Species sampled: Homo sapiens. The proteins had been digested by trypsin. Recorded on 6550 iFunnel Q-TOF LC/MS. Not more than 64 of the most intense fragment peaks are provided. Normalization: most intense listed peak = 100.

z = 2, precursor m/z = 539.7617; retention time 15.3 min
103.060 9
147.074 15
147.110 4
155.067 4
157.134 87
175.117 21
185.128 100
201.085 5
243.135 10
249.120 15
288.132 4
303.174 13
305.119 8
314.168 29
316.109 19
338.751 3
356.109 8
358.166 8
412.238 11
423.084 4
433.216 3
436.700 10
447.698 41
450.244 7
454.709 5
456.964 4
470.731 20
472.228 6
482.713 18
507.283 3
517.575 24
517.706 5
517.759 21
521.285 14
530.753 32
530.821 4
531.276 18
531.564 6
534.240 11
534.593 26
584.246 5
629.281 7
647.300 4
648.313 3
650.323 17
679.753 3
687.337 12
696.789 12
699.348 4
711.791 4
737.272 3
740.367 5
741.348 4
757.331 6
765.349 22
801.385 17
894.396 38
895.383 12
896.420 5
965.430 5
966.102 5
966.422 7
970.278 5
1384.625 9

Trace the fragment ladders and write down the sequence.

Given a precursor m/z of 539.7617 and a charge of 2+, the neutral mass equals 1077.509 Da.

y series, reading in from the C-terminus, initial value water plus a proton (19.018):
y1 175.117: +156.099 = R
y2 303.174: +128.057 = Q
y3 450.244: +147.070 = F
y4 521.285: +71.041 = A
y5 650.323: +129.038 = E
y6 765.349: +115.026 = D
y7 894.396: +129.047 = E
y8 965.430: +71.034 = A
Last y ion to whole peptide (MH+): 113.09 = L/I

Beginning at a proton (1.007), read the b ions from the N-terminus:
b2 185.128: +184.121 = a mass that would fit A + L/I
b3 314.168: +129.040 = E
b ion 629.281: +315.113 = a mass that would fit E + W
The last b ion falls 431.22 short of MH+ minus water, which corresponds to a gap (residues unknown)

Assigned peptide LAEDEAFQR, theoretical mass 1077.509 Da. The ladders do not distinguish L from I.

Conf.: 99%
Matched peaks: {"a2+": 157.134, "y1+": 175.117, "b2+": 185.128, "internal AE": 201.085, "y2+": 303.174, "b3+": 314.168, "y3-NH3+": 433.216, "y7++": 447.698, "y3+": 450.244, "y4+": 521.285, "prec-H2O++": 530.753, "b6+": 629.281, "y5+": 650.323, "y6+": 765.349, "y7+": 894.396, "y8+": 965.430}